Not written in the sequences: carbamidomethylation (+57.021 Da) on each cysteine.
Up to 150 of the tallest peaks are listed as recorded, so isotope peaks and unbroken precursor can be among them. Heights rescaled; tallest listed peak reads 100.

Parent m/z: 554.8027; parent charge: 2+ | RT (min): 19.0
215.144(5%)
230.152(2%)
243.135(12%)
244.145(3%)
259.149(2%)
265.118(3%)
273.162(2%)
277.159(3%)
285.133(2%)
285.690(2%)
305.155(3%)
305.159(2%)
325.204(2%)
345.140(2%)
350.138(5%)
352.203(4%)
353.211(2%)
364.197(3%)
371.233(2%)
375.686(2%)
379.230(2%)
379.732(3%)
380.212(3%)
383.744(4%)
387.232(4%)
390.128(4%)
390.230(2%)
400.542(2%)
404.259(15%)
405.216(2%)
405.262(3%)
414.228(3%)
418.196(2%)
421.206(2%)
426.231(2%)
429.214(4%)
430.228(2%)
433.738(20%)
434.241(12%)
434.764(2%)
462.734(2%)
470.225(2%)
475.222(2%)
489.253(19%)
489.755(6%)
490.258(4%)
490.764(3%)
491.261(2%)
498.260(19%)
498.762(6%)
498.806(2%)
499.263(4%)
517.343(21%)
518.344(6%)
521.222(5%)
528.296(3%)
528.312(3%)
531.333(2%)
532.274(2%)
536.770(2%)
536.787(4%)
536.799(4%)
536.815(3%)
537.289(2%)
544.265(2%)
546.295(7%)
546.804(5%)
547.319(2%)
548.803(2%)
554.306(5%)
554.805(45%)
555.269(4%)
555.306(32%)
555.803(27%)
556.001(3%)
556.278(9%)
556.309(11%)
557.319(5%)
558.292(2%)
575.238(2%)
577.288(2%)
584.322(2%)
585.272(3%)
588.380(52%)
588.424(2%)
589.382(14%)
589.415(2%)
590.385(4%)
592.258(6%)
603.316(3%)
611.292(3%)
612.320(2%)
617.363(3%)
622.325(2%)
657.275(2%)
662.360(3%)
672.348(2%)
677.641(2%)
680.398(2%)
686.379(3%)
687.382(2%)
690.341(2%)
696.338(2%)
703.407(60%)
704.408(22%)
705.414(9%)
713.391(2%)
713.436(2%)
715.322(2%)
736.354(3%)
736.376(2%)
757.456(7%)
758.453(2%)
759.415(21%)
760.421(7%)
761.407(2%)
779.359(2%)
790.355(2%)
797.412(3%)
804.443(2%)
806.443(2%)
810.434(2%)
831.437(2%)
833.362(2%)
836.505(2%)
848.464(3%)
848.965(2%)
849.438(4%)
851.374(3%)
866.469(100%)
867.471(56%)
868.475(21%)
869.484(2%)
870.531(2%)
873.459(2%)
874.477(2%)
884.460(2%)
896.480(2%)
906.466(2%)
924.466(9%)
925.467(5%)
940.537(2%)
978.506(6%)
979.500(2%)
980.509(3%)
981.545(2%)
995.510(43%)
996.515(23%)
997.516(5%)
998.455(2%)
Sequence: IEYDALTKR
Certainty: confident
Modified residues: none | Chemical formula: C49H81N13O16 | Calculated mass: 1107.5924 Da | Explained intensity: 70% | Cleavages seen: 6 of 8 | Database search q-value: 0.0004 | Precursor neutral mass: 1107.591 Da | Residues the ladder does not order: T7-R9
Peak assignments:
243.135 → b2
285.690 → y5-H2O²⁺
352.203 → y6²⁺
387.232 → y3-NH3
404.259 → y3
405.262 → y3 isotope
433.738 → y7²⁺
434.241 → y7²⁺ isotope
489.253 → y8-H2O²⁺
489.755 → y8-H2O²⁺ isotope
490.258 → y8-H2O²⁺ 2nd isotope
490.764 → y8-H2O²⁺ 3rd isotope
498.260 → y8²⁺
498.762 → y8²⁺ isotope
499.263 → y8²⁺ 2nd isotope
517.343 → y4
518.344 → y4 isotope
521.222 → b4
554.805 → precursor²⁺
555.306 → precursor²⁺ isotope
555.803 → precursor²⁺ 2nd isotope
556.309 → precursor²⁺ 3rd isotope
588.380 → y5
589.382 → y5 isotope
590.385 → y5 2nd isotope
592.258 → b5
686.379 → y6-NH3
687.382 → y6-NH3 isotope
703.407 → y6
704.408 → y6 isotope
705.414 → y6 2nd isotope
848.464 → y7-H2O
849.438 → y7-NH3
866.469 → y7
867.471 → y7 isotope
868.475 → y7 2nd isotope
869.484 → y7 3rd isotope
995.510 → y8
996.515 → y8 isotope
997.516 → y8 2nd isotope

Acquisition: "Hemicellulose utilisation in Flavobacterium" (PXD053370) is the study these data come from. Origin (species): Flavobacterium sp. F52. Sample details: strain: DSM2064 (UW101); material: whole cells; medium: minimal A medium with glucose. The enzyme used for digestion was trypsin. The instrument in this experiment was Orbitrap Fusion.